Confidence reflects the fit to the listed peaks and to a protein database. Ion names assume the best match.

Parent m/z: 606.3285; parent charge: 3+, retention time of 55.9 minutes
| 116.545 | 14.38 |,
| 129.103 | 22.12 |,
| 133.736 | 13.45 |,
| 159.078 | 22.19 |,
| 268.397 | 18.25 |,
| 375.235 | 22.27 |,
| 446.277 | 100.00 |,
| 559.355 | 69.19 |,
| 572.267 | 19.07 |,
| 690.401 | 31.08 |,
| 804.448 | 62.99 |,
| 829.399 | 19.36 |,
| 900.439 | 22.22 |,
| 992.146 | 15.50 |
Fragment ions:
a2 159.078
y3 375.235
y4 446.277
y5 559.355
b6 572.267
y6 690.401
y7 804.448
b8 829.399
b9 900.439
Interpretation: DASNALKEAINMIASLR
Match confidence: 0.99
PTMs: none
Molecular formula: C76H133N23O26S
Calculated monoisotopic mass: 1815.9513 Da
Intensity explained: 81%
Cleavages seen: 8 of 16
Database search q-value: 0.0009
Protein match: Methyltransferase cognate corrinoid proteins (SAMN02745219_02135, A0A1M6HWI9)
Location: 203-219
Precursor neutral mass: 1815.964 Da

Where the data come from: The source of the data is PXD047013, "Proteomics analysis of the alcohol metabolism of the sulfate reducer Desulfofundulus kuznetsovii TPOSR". organism=Desulfofundulus sp. TPOSR. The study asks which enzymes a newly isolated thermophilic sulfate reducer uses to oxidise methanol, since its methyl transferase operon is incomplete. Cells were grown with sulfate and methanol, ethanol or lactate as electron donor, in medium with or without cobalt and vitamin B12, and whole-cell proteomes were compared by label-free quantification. The sample: strain: TPOSR (DSM 110707); genome: GCF_011393055.1; material: cells; treatment: methanol (20 mM) as electron donor; time: mid-exponential phase. The proteins underwent trypsin digestion. Instrument: Orbitrap Exploris 480; fragmentation: HCD.